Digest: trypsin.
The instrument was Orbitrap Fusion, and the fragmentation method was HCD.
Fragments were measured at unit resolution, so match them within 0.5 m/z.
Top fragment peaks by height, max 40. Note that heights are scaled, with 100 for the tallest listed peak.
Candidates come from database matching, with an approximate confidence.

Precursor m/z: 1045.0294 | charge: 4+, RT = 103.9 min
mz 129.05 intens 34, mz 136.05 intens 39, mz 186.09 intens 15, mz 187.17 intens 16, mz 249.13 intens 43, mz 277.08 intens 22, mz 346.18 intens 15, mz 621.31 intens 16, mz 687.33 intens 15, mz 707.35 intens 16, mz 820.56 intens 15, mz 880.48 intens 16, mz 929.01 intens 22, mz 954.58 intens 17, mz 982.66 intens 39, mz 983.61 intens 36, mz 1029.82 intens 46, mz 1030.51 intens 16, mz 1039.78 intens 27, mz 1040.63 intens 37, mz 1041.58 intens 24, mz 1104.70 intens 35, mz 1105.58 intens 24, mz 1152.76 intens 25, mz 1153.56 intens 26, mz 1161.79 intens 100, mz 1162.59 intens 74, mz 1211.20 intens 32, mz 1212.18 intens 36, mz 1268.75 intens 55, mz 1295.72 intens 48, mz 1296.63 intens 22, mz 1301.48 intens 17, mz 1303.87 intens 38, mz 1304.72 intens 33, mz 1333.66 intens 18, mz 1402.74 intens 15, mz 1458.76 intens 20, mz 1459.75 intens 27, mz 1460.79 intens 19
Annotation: {"y6+": 687.33, "y9+": 1029.82, "y12+": 1402.74, "y15++": 880.48, "y17++": 982.66, "y18++": 1039.78, "y19++": 1104.70, "y20++": 1161.79, "y21++": 1211.20, "y23++": 1303.87, "b2+": 277.08, "b11+": 1295.72, "b12+": 1458.76, "y1-H2O+": 129.05, "y20-H2O++": 1152.76, "b3-H2O+": 346.18, "b6-H2O+": 707.35, "b7-H2O+": 820.56, "a2+": 249.13, "imm(Y)": 136.05, "b11+ isotope": 1296.63}
What it could be:
1. YLSFLTLKPTMYIANVNEDGFENNPYLDQVREIAAK 0.90
PTMs: none | Precursor error: +0.2 ppm | Backbone bonds with an ion: 13 of 35 | Measured neutral mass: 4176.088 Da